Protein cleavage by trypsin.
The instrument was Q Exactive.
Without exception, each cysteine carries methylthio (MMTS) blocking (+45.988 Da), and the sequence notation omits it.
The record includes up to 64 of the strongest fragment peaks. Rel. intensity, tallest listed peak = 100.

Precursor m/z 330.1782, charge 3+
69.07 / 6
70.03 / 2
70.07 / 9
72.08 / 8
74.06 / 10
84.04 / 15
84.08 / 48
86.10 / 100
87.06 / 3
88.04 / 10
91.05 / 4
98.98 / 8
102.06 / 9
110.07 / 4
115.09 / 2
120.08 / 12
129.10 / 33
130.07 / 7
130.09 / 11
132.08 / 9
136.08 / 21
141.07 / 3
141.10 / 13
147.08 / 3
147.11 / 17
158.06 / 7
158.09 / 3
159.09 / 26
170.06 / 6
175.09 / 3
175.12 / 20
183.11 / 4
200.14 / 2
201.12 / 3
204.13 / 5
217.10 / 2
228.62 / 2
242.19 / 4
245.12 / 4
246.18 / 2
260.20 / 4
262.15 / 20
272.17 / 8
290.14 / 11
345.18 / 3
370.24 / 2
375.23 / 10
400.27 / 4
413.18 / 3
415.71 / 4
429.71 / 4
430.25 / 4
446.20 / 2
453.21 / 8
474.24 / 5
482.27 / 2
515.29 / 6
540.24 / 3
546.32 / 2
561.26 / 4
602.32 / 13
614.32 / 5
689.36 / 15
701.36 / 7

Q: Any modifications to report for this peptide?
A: Negative.

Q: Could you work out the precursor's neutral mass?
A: First m/z − 1.00728, then × 3: 987.513 Da.

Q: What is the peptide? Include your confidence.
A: IWSSDRPK
Match probability: 99%

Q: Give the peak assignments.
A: 70.07 immonium P, 74.06 y1²⁺, 84.08 immonium K-NH3, 86.10 immonium L/I, 88.04 immonium D, 129.10 y1-H2O, 130.09 y1-NH3, 147.11 y1, 159.09 immonium W, 272.17 a2, 345.18 y6²⁺, 400.27 y3, 429.71 y7-NH3²⁺, 446.20 int. SSDR, 474.24 b4, 515.29 y4, 602.32 y5, 689.36 y6

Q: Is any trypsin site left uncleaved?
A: Zero.

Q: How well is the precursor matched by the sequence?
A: Error -1.0 ppm vs. calculated m/z 330.1785.

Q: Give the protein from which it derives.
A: DNA-binding protein REB1 (REB1, P21538), residues 435 to 442.